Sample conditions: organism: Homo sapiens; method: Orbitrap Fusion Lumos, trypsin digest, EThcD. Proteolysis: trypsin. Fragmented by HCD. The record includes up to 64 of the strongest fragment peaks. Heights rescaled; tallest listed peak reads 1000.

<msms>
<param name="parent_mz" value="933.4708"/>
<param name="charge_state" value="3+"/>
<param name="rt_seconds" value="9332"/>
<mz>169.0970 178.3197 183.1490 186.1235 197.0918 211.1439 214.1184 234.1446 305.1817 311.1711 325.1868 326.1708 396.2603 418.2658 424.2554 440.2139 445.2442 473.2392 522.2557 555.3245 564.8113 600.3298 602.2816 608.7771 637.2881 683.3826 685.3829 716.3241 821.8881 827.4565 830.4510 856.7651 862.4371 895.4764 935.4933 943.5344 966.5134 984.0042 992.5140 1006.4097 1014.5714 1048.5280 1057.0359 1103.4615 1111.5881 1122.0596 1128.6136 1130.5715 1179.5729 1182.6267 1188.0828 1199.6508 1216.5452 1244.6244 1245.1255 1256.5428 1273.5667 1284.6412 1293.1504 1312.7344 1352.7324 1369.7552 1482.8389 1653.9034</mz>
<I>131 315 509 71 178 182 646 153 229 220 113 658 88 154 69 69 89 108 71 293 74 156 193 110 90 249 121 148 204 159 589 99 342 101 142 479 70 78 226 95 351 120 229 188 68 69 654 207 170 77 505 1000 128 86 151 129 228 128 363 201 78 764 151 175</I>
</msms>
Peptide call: VNPIDFENSEGNLGIANALFQHLASK
Probability: 90%
Runners-up: none close
Elemental formula: C124H192N34O40
Stretches of unproven order: V1-N2, S9-E10, G11-N12, S25-K26
Peaks accounted for: 183.1490 [int. PI-CO]; 186.1235 [a2]; 197.0918 [b2-NH3]; 211.1439 [int. PI]; 214.1184 [b2]; 234.1446 [y2]; 305.1817 [y3]; 311.1711 [b3]; 325.1868 [int. NPI]; 326.1708 [int. PID]; 396.2603 [a4]; 418.2658 [y4]; 424.2554 [b4]; 440.2139 [int. NPID]; 473.2392 [int. PIDF]; 522.2557 [b5-NH3]; 555.3245 [y5]; 564.8113 [y10++]; 600.3298 [y11++]; 602.2816 [int. PIDFE]; 683.3826 [y6]; 685.3829 [y13++]; 716.3241 [int. PIDFEN]; 827.4565 [y16++]; 830.4510 [y7]; 862.4371 [y24+++]; 935.4933 [y18++]; 943.5344 [y8]; 984.0042 [y19-NH3++]; 992.5140 [y19++]; 1014.5714 [y9]; 1048.5280 [y20-NH3++]; 1057.0359 [y20++]; 1111.5881 [y10-NH3]; 1122.0596 [y21-NH3++]; 1128.6136 [y10]; 1130.5715 [y21++]; 1179.5729 [y22-NH3++]; 1182.6267 [y11-NH3]; 1188.0828 [y22++]; 1199.6508 [y11]; 1244.6244 [y23++]; 1245.1255 [y23++ 13C]; 1284.6412 [y24-NH3++]; 1293.1504 [y24++]; 1312.7344 [y12]; 1352.7324 [y13-NH3]; 1369.7552 [y13]; 1482.8389 [y14]; 1653.9034 [y16]